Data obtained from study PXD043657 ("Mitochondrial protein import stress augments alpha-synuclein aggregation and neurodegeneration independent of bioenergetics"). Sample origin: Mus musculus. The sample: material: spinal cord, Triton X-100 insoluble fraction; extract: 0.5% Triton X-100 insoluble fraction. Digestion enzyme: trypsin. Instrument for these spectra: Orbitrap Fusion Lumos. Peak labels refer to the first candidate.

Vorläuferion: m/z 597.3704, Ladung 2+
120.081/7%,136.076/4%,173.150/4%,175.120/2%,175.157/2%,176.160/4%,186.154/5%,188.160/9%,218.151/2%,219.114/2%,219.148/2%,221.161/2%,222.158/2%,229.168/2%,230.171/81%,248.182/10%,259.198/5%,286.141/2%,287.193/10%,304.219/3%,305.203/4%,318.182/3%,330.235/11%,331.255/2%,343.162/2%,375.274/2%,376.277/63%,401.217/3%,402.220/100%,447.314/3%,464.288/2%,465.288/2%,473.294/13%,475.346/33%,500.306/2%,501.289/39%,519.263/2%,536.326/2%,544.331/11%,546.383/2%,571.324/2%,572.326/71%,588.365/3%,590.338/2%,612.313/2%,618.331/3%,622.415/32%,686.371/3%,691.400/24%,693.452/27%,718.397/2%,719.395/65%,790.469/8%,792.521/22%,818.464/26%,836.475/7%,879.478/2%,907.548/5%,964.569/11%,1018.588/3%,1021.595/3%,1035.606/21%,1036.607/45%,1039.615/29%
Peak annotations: 376.277 y1, 475.346 y2, 622.415 y3, 693.452 y4, 792.521 y5, 907.548 y6, 287.193 b1, 402.220 b2, 501.289 b3, 572.326 b4, 719.395 b5, 818.464 b6, 259.198 a1, 473.294 a3, 544.331 a4, 691.400 a5, 790.469 a6, 588.365 precursor-H2O++, 219.114 int. AF, 286.141 int. DVA, 318.182 int. VAF, 120.081 F immonium, 230.171 cleaved tag
Matches:
1. [+229.1629]-GDVAFVK[+229.1629] (0.99)
Chemical formula: C50[13C]8H94N10[15N]2O14 | Mass error: +3.4 ppm | Matched intensity: 74% | Observed mass: 1192.726 Da | Residues whose order the peaks leave open: none